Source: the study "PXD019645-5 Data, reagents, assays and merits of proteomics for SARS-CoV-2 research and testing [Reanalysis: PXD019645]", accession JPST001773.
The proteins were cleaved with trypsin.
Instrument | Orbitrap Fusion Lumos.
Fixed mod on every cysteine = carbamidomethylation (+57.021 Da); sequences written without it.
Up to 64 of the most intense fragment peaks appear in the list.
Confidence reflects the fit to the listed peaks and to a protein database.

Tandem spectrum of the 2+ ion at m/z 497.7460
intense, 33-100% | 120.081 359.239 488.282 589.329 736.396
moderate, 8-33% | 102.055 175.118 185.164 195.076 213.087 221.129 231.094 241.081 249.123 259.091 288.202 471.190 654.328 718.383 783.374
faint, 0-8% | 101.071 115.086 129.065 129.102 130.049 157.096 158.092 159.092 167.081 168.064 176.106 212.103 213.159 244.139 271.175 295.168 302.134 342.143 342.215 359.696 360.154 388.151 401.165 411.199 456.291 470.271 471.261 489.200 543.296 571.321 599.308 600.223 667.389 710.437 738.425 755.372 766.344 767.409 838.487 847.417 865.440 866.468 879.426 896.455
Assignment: EEFTEALR
Estimated probability: 99%
Modified residues: none | Chemical formula: C43H67N11O16 | Monoisotopic mass: 993.4767 Da | Cleavages seen: 7 of 7 | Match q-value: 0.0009 | Residues whose order the peaks leave open: none
Interpreted peaks:
175.118 → y1
288.202 → y2
359.239 → y3
488.282 → y4
589.329 → y5
295.168 → y5++
736.396 → y6
865.440 → y7
259.091 → b2
158.092 → y1-NH3
271.175 → y2-NH3
342.215 → y3-NH3
470.271 → y4-H2O
571.321 → y5-H2O
718.383 → y6-H2O
359.696 → y6-H2O++
241.081 → b2-H2O
388.151 → b3-H2O
489.200 → b4-H2O
102.055 → a1
231.094 → a2
221.129 → internal-FT-CO
249.123 → internal-FT
302.134 → internal-TEA
120.081 → imm(F)